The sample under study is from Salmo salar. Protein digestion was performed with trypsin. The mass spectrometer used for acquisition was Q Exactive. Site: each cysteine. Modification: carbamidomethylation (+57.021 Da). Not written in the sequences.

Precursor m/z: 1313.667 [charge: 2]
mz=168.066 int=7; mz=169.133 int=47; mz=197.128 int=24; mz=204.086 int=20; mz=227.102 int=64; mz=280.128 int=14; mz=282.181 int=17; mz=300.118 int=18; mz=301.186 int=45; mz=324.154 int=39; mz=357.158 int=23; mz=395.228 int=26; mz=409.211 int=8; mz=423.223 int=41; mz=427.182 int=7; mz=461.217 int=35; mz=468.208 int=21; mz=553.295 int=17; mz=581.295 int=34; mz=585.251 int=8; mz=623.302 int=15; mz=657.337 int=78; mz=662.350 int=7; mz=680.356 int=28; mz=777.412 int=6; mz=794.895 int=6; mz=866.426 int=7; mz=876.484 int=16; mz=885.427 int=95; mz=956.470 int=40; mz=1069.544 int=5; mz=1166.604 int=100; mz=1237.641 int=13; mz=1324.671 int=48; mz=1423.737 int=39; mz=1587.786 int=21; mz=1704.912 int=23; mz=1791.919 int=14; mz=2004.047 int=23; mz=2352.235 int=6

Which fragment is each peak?
301.186 -> y3 +PGK, 461.217 -> y4 +C, 657.337 -> y6 +PV, 885.427 -> y8 +PM, 956.470 -> y9 +A, 1069.544 -> y10 +L, 1166.604 -> y11 +P, 1237.641 -> y12 +A, 1324.671 -> y13 +S, 1423.737 -> y14 +V, 1704.912 -> y17 +PAI, 427.182 -> b4, 623.302 -> b6 +PV, 280.128 -> b3-H2O, 169.133 -> PV-CO internal, 197.128 -> PV internal, 227.102 -> PE internal, 282.181 -> PAI internal, 300.118 -> PDS internal, 324.154 -> PEP internal, 357.158 -> PVC internal, 423.223 -> PEPV internal, 468.208 -> PDSPA internal, 581.295 -> PDSPAI internal, 585.251 -> PMPVC internal

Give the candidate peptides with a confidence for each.
EAPEPVPDSPAIVSAPLAPMPVCPGK (almost certain)

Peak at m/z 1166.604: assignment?
m/z 1166.604 is identified as y11, representing the last 11 residues (PLAPMPVCPGK), charge 1+.

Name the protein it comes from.
Alpha-2-HS-glycoprotein 2 (ahsg2, A0A1S3R078), residues 349 to 374.

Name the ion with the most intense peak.
m/z 1166.604 = y11; the last 11 residues (PLAPMPVCPGK), charge 1+.